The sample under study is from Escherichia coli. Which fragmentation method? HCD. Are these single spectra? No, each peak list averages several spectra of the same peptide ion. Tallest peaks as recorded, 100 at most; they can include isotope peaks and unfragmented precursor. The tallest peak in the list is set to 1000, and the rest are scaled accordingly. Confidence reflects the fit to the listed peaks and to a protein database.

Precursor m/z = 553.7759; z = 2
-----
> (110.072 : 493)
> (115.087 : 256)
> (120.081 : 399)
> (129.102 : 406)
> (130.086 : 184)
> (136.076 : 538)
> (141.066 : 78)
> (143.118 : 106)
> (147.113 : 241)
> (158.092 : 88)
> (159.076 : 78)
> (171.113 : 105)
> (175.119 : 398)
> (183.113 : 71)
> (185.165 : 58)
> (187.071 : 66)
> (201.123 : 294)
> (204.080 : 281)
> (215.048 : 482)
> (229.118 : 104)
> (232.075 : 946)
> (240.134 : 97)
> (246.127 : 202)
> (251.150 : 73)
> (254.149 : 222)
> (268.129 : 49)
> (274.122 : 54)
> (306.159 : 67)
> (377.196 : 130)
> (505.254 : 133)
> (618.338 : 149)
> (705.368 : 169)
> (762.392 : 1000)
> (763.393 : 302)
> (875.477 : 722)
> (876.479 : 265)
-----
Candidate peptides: {"AC[+57.0215]LGSLQAMR": "99%"}
Modifications: carbamidomethylation on C2
Theoretical neutral mass: 1105.5372 Da
Species: Escherichia coli
Fragment assignments: 762.392 y7 | 232.075 b2 | 875.477 y8 | 175.119 y1 | 763.393 y7 iso1 | 201.123 internal SL | 204.080 a2 | 876.479 y8 iso1 | 246.127 internal C[+57.0215]L-CO | 705.368 y6 | 618.338 y5 | 505.254 y4 | 377.196 y3 | 143.118 internal LG-CO | 171.113 internal LG | 158.092 y1-NH3 | 183.113 internal SL-H2O | 306.159 y2 | 274.122 internal C[+57.0215]L